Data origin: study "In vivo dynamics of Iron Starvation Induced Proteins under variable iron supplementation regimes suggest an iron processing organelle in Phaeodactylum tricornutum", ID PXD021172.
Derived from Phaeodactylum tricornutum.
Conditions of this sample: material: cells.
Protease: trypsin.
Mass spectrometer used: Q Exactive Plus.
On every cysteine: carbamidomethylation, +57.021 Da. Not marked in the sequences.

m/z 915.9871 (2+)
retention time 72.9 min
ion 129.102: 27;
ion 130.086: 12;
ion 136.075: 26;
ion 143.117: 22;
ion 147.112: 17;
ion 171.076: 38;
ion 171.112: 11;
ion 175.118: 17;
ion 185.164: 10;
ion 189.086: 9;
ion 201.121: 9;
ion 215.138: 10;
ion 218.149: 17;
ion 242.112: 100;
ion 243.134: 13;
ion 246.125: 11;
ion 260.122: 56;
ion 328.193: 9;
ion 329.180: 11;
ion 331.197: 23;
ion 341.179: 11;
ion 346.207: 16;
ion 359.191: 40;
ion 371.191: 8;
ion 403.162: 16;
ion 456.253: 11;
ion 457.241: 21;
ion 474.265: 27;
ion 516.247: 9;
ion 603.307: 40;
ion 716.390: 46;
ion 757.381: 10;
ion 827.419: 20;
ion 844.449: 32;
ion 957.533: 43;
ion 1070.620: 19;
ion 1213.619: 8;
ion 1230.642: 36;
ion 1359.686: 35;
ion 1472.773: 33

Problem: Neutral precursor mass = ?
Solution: First m/z − 1.00728, then × 2: 1829.960 Da.

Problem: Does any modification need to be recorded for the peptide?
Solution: None.

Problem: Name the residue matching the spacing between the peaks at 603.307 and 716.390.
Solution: Observed difference: 113.083. Matching residue: leucine or isoleucine (L/I). Residue mass: 113.084.

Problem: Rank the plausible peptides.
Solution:
1) STAVLECLLQLEQQAK (0.99)

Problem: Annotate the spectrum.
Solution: 147.11 y1, 218.15 y2, 346.21 y3, 474.27 y4, 603.31 y5, 716.39 y6, 844.45 y7, 957.53 y8, 1070.62 y9, 1230.64 y10, 1359.69 y11, 1472.77 y12, 189.09 b2, 260.12 b3, 359.19 b4, 129.10 y1-18, 130.09 y1-17, 201.12 y2-17, 329.18 y3-17, 456.25 y4-18, 457.24 y4-17, 827.42 y7-17, 1213.62 y10-17, 171.08 b2-18, 242.11 b3-18, 341.18 b4-18, 331.20 a4, 143.12 internal AV-28, 171.11 internal AV, 215.14 internal LE-28, 243.13 internal LE, 371.19 internal QLE, 403.16 internal LEC, 516.25 internal LECL

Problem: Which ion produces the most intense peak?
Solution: The ion b3-18 gives the peak at m/z 242.112; it corresponds to the first 3 residues (STA), charge 1+ after loss of water.

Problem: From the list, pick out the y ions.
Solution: y1, y2, y3, y4, y5, y6, y7, y8, y9, y10, y11 and y12.